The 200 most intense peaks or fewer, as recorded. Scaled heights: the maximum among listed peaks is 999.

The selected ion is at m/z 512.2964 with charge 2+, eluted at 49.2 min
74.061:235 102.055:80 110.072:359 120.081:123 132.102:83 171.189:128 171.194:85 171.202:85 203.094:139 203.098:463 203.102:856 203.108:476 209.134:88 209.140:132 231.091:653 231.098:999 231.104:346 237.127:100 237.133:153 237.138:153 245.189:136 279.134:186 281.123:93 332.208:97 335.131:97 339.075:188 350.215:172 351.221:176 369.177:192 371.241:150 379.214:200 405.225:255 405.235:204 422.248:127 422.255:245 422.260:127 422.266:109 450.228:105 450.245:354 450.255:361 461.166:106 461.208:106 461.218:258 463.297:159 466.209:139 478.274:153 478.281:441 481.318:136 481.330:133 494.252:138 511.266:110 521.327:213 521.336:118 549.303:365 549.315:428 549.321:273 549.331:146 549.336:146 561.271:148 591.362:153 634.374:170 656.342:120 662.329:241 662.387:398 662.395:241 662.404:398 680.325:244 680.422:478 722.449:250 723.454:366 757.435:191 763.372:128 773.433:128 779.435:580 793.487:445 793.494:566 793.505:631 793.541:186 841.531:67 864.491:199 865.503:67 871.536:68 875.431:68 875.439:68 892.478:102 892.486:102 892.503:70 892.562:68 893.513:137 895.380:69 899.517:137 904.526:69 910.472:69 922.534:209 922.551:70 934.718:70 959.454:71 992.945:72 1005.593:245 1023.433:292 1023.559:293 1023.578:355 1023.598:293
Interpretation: TEAGALHVLL
How sure: 0.99
Mods: none; Error: +2.1 ppm; Share of listed intensity explained: 23%; Species: Homo sapiens; Residues whose order the peaks leave open: G4-L6
Peak assignments: 231.098 (b2), 203.102 (a2), 793.494 (y8), 110.072 (immonium H), 1023.578 (parent), 722.449 (y7), 680.325 (b7), 662.329 (b7-H2O), 74.061 (a1), 922.534 (y9), 864.491 (a9), 245.189 (y2), 481.318 (y4), 892.486 (b9), 132.102 (y1), 102.055 (immonium E), 904.526 (y9-H2O)

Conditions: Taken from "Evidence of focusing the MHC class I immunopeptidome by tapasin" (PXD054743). Taxonomy: Homo sapiens. Prep note: protease digestion skipped. The instrument was TripleTOF 5600.